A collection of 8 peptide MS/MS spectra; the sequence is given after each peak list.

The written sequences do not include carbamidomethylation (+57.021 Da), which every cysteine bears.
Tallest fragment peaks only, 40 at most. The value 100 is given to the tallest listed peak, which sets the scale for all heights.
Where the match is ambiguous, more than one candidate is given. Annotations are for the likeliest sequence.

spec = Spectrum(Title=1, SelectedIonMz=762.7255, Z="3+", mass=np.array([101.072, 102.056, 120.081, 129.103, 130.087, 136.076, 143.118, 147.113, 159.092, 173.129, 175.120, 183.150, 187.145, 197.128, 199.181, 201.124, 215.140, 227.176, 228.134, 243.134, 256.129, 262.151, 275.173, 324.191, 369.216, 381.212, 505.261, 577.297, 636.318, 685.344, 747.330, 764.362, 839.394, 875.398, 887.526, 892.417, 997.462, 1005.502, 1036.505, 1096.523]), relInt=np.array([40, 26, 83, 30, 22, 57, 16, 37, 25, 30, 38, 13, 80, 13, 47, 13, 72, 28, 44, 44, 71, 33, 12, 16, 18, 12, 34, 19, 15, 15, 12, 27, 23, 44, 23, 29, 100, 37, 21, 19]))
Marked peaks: 147.113 -> y1, 275.173 -> y2, 505.261 -> y4, 764.362 -> y6, 892.417 -> y7, 1005.502 -> y8, 243.134 -> b2, 129.103 -> y1-H2O, 130.087 -> y1-NH3, 747.330 -> y6-NH3, 875.398 -> y7-NH3, 324.191 -> b3-H2O, 381.212 -> b4-H2O, 102.056 -> a1, 215.140 -> a2, 101.072 -> immonium Q
Best hit: ELVGINNDLEALLQQMTEQK
Estimated confidence: 90%
Other possibilities: n/a
Molecular formula: C97H164N26O35S
Residues whose order the peaks leave open: E1-L2, V3-L12, Q15-M16, T17-E18

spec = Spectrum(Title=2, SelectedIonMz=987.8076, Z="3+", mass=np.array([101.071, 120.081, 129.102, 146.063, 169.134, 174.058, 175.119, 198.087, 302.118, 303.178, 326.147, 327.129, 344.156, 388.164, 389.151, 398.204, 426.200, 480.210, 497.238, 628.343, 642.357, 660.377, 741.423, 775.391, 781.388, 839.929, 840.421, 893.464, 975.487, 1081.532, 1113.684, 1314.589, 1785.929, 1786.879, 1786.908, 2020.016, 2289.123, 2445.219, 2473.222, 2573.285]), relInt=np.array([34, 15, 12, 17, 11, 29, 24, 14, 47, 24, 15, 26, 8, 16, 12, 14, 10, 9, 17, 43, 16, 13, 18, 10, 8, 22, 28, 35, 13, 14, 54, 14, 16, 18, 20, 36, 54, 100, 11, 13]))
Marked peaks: 175.119 -> y1, 660.377 -> y6, 775.391 -> y7, 1785.929 -> y16, 893.464 -> y16++, 2020.016 -> y18, 2445.219 -> y22, 2573.285 -> y23, 174.058 -> b1, 302.118 -> b2, 389.151 -> b3, 642.357 -> y6-H2O, 146.063 -> a1, 326.147 -> internal QSQ-H2O, 327.129 -> internal PDN, 344.156 -> internal QSQ, 426.200 -> internal PDNV, 497.238 -> internal PDNVA, 101.071 -> immonium Q
Best hit: [Acetyl]-MQSQPDNVAYPMELQAVNKDGTVEVR
Estimated confidence: 90%
Other possibilities: n/a
Molecular formula: C125H201N35O44S2
Residues whose order the peaks leave open: P5-V8, A9-Y10, P11-K19, G21-V25

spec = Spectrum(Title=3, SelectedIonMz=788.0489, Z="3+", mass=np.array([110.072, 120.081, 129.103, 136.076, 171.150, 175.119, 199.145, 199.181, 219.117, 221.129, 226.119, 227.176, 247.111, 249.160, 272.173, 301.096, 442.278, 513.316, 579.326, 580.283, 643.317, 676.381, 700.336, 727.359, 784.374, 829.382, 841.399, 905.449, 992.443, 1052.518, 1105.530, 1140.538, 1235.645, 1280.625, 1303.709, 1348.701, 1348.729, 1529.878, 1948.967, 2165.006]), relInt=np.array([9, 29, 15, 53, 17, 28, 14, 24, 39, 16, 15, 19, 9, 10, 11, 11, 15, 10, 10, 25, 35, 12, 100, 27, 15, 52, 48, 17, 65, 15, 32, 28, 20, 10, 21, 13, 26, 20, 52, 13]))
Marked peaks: 175.119 -> y1, 643.317 -> y5, 700.336 -> y6, 829.382 -> y7, 992.443 -> y8, 1105.530 -> y9, 727.359 -> b8, 226.119 -> b3-H2O, 1140.538 -> b12-H2O, 129.103 -> a2, 136.076 -> immonium Y
Best hit: VGSPETGVICASVLYEGPQNER
Estimated confidence: 90%
Other possibilities: n/a
Molecular formula: C100H160N28O36S
Residues whose order the peaks leave open: V1-V8, I9-V13, P18-E21

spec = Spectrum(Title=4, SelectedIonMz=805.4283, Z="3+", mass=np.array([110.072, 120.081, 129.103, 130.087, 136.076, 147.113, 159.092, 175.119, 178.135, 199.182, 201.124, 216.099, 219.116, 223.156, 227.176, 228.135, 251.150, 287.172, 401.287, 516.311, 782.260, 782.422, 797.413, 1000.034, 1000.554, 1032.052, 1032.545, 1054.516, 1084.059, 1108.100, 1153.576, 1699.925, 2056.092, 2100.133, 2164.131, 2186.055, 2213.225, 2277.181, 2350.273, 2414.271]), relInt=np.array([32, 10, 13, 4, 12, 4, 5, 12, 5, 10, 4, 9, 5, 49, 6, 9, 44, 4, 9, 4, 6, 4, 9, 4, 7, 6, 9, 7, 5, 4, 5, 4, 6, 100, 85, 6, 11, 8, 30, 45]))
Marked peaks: 175.119 -> y1, 401.287 -> y3, 516.311 -> y4, 1032.052 -> y19++, 2164.131 -> y20, 251.150 -> b2, 1699.925 -> y16-CH4SO, 2100.133 -> y20-CH4SO, 2213.225 -> y21-CH4SO, 223.156 -> a2, 2414.271 -> p, 199.182 -> internal IL-CO, 201.124 -> internal VT, 216.099 -> internal TGG, 227.176 -> internal IL, 110.072 -> immonium H, 1032.545 -> y19++ M+1
Best hit: HITGLEVM[Oxidation]VTTGGTTLRDDILR
Estimated confidence: 90%
Other possibilities: n/a
Molecular formula: C102H176N30O35S
Residues whose order the peaks leave open: H1-I2, G4-D18

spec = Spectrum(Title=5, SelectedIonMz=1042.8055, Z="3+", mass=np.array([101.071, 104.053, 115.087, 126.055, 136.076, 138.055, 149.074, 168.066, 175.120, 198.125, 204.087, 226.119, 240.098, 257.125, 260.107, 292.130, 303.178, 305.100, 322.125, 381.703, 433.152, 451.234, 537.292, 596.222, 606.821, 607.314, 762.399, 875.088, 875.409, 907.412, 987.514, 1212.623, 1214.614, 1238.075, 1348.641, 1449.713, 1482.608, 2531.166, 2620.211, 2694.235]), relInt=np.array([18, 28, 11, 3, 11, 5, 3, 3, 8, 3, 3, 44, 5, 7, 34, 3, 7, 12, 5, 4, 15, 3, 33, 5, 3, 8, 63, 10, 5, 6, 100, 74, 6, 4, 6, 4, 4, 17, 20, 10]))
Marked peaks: 175.120 -> y1, 303.178 -> y2, 537.292 -> y4, 762.399 -> y6, 381.703 -> y6++, 987.514 -> y8, 1212.623 -> y10, 606.821 -> y10++, 2531.166 -> y23, 2694.235 -> y24, 305.100 -> b2, 433.152 -> b3, 596.222 -> b4, 198.125 -> internal QP-CO, 226.119 -> internal QP, 257.125 -> internal QQ, 260.107 -> internal MQ, 292.130 -> internal QY, 101.071 -> immonium Q, 104.053 -> immonium M, 136.076 -> immonium Y
Best hit: [Acetyl]-MMQYGGGTHYGAYAQQQPQPQPQPHQR
Estimated confidence: 90%
Other possibilities: n/a
Molecular formula: C135H196N42O41S2
Residues whose order the peaks leave open: M1-M2, G5-Q17, P18-Q19, P20-Q21, P22-Q23, P24-H25

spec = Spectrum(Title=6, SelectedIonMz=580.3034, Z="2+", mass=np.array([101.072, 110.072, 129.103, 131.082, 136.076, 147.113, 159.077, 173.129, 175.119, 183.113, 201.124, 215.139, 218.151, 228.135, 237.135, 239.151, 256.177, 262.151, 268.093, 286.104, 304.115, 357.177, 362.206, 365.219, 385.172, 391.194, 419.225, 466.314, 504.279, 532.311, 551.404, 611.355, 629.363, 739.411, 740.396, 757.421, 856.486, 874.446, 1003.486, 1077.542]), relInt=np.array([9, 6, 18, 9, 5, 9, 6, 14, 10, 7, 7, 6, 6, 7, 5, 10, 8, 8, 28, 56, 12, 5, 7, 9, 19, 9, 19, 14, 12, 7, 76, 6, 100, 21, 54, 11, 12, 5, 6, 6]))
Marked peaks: 147.113 -> y1, 362.206 -> y3, 419.225 -> y4, 532.311 -> y5, 629.363 -> y6, 757.421 -> y7, 856.486 -> y8, 304.115 -> b3, 129.103 -> y1-H2O, 611.355 -> y6-H2O, 739.411 -> y7-H2O, 740.396 -> y7-NH3, 286.104 -> b3-H2O, 385.172 -> b4-H2O, 173.129 -> internal TV-CO, 183.113 -> internal TV-H2O, 201.124 -> internal TV, 228.135 -> internal VQ, 101.072 -> immonium Q
Best hit: DSTVQPLGNTK
Estimated confidence: 99%
Other possibilities: n/a
Molecular formula: C48H82N14O19
Residues whose order the peaks leave open: D1-T3, N9-T10

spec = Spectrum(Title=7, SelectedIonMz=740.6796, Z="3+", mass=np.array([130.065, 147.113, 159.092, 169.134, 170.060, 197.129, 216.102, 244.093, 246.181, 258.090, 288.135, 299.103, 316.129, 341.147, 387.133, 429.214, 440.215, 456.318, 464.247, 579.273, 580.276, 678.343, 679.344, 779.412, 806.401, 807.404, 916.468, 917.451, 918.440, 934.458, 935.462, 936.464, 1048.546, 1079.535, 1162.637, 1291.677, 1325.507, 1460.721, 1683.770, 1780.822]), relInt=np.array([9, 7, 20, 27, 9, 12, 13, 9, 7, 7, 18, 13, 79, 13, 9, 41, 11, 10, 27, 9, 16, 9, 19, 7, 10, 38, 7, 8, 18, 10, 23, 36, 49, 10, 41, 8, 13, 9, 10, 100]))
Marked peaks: 147.113 -> y1, 246.181 -> y2, 456.318 -> y4, 779.412 -> y6, 916.468 -> y7, 1079.535 -> y8, 1683.770 -> y13, 1780.822 -> y14, 244.093 -> b3, 341.147 -> b4, 440.215 -> b5, 387.133 -> internal PCE
Best hit: AGDPVPCEMALYHCYPIVK
Estimated confidence: 99%
Other possibilities: n/a
Molecular formula: C99H150N24O28S3
Residues whose order the peaks leave open: A1-D3, C7-L11, C14-Y15, P16-I17

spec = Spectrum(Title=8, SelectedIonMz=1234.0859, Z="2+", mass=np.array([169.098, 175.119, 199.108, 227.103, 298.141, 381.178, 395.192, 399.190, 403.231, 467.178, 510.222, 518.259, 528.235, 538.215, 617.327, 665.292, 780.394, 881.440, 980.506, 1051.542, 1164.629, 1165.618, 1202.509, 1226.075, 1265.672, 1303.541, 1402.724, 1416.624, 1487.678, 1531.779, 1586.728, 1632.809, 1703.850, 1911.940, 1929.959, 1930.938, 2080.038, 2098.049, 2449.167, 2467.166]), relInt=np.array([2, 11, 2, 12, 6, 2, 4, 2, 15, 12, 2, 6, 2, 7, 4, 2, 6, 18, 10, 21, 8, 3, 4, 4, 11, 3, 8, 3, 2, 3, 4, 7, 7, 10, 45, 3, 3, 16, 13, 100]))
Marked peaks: 175.119 -> y1, 403.231 -> y3, 518.259 -> y4, 617.327 -> y5, 780.394 -> y6, 881.440 -> y7, 980.506 -> y8, 1051.542 -> y9, 1164.629 -> y10, 1265.672 -> y11, 1402.724 -> y12, 1531.779 -> y13, 1632.809 -> y14, 1703.850 -> y15, 1929.959 -> y17, 2098.049 -> y19, 467.178 -> b4, 538.215 -> b5, 1202.509 -> b11, 1303.541 -> b12, 1416.624 -> b13, 1487.678 -> b14, 1586.728 -> b15, 1911.940 -> y17-H2O, 2080.038 -> y19-H2O, 510.222 -> a5, 2467.166 -> p, 169.098 -> internal PA, 199.108 -> internal EP-CO, 227.103 -> internal EP, 298.141 -> internal EPA, 395.192 -> internal EPAP, 399.190 -> internal PEAT, 528.235 -> internal PEATE, 665.292 -> internal PEATEH
Best hit: [Gln->pyro-Glu]-QEEPAPEATEHTLAVTYVDLDR
Estimated confidence: 99%
Other possibilities: n/a
Molecular formula: C107H163N27O40
Residues whose order the peaks leave open: Q1-E3, P6-E7, L20-D21

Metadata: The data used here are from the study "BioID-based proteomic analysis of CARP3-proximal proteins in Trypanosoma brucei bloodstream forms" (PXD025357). Taxonomy: Trypanosoma brucei. Digestion was done with trypsin. Mass spectrometer used: Q Exactive. Note that fragments of known charge are reported as if singly charged.